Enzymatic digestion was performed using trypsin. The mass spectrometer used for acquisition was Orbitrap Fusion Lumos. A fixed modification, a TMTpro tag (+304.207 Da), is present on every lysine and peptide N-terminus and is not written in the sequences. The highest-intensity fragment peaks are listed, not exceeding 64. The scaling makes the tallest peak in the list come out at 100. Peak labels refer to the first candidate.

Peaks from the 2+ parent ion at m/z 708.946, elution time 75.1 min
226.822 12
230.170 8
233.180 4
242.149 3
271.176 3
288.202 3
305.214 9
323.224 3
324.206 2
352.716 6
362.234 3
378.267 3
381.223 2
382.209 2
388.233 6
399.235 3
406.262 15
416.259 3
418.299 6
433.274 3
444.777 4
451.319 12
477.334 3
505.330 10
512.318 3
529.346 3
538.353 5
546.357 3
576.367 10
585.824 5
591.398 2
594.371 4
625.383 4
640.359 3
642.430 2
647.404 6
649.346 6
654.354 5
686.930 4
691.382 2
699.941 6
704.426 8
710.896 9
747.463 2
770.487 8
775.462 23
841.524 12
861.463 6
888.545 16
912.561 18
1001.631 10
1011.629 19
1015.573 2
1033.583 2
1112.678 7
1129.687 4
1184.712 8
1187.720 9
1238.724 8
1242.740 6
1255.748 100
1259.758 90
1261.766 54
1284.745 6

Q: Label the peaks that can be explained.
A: 288.20 [y2], 416.26 [y3], 529.35 [y4], 642.43 [y5], 770.49 [y7], 841.52 [y8], 912.56 [y9], 1011.63 [y10], 406.26 [b1], 505.33 [b2], 576.37 [b3], 647.40 [b4], 704.43 [b5], 775.46 [b6], 888.55 [b7], 1001.63 [b8], 1129.69 [b9], 271.18 [y2-NH3], 399.24 [y3-NH3], 512.32 [y4-NH3], 378.27 [a1], 477.33 [a2], 747.46 [a6], 699.94 [precursor-H2O²⁺], 242.15 [VAA internal], 305.21 [cleaved tag]

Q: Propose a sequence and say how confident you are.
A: TVAAGALLQLR
Probability correct: 99%
Could also be: n/a

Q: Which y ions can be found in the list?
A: y2, y3, y4, y5, y7, y8, y9 and y10.

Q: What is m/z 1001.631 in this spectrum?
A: m/z 1001.631 represents b8, namely the first 8 residues (TVAAGALL), charge 1+.